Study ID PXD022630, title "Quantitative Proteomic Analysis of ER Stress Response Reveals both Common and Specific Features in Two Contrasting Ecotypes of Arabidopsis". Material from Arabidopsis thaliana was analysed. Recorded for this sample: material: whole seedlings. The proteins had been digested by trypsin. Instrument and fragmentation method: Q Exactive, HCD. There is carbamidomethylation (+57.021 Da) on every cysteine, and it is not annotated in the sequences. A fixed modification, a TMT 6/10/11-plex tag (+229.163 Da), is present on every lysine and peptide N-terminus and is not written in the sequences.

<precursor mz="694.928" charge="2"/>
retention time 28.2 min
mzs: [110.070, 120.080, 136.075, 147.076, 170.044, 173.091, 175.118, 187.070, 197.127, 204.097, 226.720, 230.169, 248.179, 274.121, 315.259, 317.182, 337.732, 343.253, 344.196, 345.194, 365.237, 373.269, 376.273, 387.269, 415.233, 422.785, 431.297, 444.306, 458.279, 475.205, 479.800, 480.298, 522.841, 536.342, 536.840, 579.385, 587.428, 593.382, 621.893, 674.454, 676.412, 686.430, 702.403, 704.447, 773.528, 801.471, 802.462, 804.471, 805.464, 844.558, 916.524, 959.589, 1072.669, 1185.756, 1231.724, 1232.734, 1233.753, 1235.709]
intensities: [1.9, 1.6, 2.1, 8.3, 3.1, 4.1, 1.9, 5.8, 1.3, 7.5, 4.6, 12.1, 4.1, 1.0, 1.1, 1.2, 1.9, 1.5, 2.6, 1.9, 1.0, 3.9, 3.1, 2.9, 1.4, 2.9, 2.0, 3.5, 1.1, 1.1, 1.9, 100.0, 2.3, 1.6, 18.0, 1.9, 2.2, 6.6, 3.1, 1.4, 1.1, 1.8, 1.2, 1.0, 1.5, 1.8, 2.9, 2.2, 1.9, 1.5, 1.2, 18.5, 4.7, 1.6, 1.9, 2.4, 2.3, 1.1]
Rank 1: KSVADILGQ (prob. 99%)
Mods: only the fixed ones; Elemental formula: C56[13C]8H111N13[15N]2O18; Monoisotopic mass: 1387.8441 Da; Matched intensity: 70%; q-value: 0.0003; Protein: Protein CURVATURE THYLAKOID 1C, chloroplastic (CURT1C, Q9M812); Organism: Arabidopsis thaliana; Neutral mass: 1387.841 Da; Residues whose order the peaks leave open: none
Fragment annotation: 480.298 = b5++, 959.589 = b5+, 536.840 = b6++, 230.169 = intact tag, 147.076 = y1+, 204.097 = y2+, 593.382 = b7++, 187.070 = y2-NH3+, 1072.669 = b6+, 621.893 = b8++, 422.785 = b4++, 587.428 = b1+, 1185.756 = b7+, 773.528 = b3+, 844.558 = b4+, 674.454 = b2+, 317.182 = y3+